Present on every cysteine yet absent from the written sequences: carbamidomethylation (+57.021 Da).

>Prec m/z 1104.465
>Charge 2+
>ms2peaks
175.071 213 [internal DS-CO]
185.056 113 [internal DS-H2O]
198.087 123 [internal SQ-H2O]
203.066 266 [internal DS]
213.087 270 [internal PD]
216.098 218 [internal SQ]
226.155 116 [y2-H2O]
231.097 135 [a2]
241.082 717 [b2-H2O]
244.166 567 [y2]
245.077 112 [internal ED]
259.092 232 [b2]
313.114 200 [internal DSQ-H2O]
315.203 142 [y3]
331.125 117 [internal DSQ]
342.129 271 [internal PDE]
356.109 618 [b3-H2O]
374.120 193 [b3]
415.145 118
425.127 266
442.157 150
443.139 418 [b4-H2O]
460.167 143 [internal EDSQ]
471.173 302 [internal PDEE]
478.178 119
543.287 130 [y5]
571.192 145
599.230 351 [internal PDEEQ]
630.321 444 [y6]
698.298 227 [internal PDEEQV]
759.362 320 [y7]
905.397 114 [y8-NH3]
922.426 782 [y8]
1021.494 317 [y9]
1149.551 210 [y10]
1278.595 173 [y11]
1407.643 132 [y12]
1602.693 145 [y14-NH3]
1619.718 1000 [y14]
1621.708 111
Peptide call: EEDSQPDEEQVYESNNAPK 99%
Molecular formula: C90H134N24O41; Calculated mass: 2206.9138 Da; Bond coverage: 13 of 18; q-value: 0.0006; Residues the ladder does not order: S4-Q5, P6-D7, P18-K19

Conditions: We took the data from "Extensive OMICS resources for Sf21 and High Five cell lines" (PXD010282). The study covers Spodoptera frugiperda and Trichoplusia ni. Sample details: strain: Sf21; material: cells; extract: tryptic peptides, high pH reversed-phase prefractionated; method: MaxQuant Andromeda peak list, HCD FTMS. The peptides come from proteins digested with trypsin. Charge deconvolution was applied to those fragments whose charge was readable.